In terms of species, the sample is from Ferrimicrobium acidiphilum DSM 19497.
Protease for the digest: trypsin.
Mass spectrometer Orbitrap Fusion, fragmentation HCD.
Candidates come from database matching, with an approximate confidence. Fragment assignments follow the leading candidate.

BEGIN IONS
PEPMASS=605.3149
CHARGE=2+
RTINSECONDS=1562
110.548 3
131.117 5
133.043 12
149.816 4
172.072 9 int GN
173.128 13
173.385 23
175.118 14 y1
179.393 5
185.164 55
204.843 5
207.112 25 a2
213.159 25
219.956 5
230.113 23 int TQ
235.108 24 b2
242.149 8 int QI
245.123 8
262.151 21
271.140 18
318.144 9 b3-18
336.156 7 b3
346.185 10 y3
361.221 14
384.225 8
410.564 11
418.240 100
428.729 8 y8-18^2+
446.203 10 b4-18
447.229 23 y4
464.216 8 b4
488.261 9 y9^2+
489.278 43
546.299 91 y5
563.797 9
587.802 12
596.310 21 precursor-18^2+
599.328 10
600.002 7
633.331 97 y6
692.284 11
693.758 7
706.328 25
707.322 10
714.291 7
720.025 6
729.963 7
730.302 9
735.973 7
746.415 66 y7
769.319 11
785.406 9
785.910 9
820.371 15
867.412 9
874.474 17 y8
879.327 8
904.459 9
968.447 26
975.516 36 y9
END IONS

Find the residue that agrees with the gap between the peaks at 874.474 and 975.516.
The residue mass of threonine (T) is 101.048, which matches the gap of 101.042.

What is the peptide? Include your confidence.
SFTQISVTGNR (prob. 99%)